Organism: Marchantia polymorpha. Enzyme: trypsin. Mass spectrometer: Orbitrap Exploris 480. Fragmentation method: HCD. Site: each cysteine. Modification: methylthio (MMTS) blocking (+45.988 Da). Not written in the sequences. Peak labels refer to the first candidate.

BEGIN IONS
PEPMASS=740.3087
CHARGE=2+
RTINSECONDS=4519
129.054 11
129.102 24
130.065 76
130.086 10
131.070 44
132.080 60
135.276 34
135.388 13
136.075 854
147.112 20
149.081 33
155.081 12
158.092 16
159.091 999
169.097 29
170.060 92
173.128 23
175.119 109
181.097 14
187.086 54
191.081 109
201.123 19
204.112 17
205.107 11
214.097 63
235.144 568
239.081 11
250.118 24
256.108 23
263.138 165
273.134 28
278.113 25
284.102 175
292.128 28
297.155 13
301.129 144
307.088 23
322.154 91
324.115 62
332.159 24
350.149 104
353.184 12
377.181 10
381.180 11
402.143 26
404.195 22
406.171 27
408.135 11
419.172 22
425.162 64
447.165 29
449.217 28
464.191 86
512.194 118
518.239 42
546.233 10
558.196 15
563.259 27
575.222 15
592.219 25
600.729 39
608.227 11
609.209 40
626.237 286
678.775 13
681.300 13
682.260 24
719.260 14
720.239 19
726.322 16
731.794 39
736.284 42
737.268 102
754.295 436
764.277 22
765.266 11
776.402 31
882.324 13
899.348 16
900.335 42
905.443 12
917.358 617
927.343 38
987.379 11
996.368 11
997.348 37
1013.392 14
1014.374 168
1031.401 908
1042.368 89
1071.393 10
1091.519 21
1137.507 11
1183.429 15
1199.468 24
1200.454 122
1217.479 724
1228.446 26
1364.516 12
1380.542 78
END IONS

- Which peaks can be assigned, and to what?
  175.119: y1, 324.115: y2, 425.162: y3, 512.194: y4, 626.237: y5, 754.295: y6, 917.358: y7, 1031.401: y8, 1217.479: y9, 1380.542: y10, 263.138: b2, 449.217: b3, 563.259: b4, 726.322: b5, 158.092: y1-NH3, 307.088: y2-NH3, 408.135: y3-NH3, 608.227: y5-H2O, 609.209: y5-NH3, 736.284: y6-H2O, 737.268: y6-NH3, 899.348: y7-H2O, 900.335: y7-NH3, 1013.392: y8-H2O, 1014.374: y8-NH3, 1199.468: y9-H2O, 1200.454: y9-NH3, 600.729: y9-NH3++, 682.260: y10-NH3++, 546.233: b4-NH3, 235.144: a2, 731.794: precursor-NH3++, 250.118: internal NY-CO, 273.134: internal WN-CO, 278.113: internal NY, 292.128: internal YQ, 301.129: internal WN, 322.154: internal YW-CO, 350.149: internal YW, 406.171: internal NYQ, 464.191: internal YWN, 136.075: imm Y, 159.091: imm W

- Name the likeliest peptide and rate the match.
  VYWNYQNSTCR
Confidence: confident, 99%
Could also be: none in contention

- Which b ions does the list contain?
  b2, b3, b4 and b5.

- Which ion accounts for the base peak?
  The peak at m/z 159.091 belongs to imm W, i.e. the immonium ion of tryptophan.

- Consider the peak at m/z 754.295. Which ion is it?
  The peak at m/z 754.295 comes from y6, that is, the last 6 residues (QNSTCR), charge 1+.